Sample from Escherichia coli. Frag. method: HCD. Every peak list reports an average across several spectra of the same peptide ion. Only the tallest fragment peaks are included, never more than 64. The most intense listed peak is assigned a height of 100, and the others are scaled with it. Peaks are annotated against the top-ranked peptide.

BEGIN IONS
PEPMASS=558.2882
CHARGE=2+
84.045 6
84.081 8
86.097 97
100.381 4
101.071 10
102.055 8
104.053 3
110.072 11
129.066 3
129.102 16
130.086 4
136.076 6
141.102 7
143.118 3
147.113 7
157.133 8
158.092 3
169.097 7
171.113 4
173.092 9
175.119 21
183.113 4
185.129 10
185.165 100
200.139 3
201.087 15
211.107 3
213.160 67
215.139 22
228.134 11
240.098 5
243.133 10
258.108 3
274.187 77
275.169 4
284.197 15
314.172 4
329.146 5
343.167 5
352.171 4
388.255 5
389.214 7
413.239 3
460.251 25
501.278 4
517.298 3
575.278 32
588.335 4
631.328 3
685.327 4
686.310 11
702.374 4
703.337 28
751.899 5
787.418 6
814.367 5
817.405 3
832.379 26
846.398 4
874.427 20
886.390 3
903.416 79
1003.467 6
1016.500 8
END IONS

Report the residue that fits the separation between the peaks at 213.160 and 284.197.
The step is 71.037; alanine (A) has residue mass 71.037 and matches it.

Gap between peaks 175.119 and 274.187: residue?
The gap comes to 99.068. The residue that fits is valine (V), residue mass 99.068.

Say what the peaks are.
[(175.119, "y1"), (274.187, "y2"), (389.214, "y3"), (460.251, "y4"), (575.278, "y5"), (703.337, "y6"), (352.171, "y6 2+"), (832.379, "y7"), (903.416, "y8"), (1016.500, "y9"), (213.160, "b2"), (284.197, "b3"), (413.239, "b4"), (158.092, "y1-NH3"), (685.327, "y6-H2O"), (686.310, "y6-NH3"), (343.167, "y6-H2O 2+"), (814.367, "y7-H2O"), (886.390, "y8-NH3"), (185.165, "a2"), (157.133, "internal LA-CO"), (173.092, "internal AE-CO"), (185.129, "internal LA"), (201.087, "internal AE"), (240.098, "internal EQ-H2O"), (258.108, "internal EQ"), (314.172, "internal LAE"), (329.146, "internal AEQ"), (84.045, "imm(E-H2O)"), (86.097, "imm(L/I)"), (101.071, "imm(Q)"), (102.055, "imm(E)")]

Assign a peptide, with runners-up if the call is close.
VLAEQN[+0.9840]ADVR - confident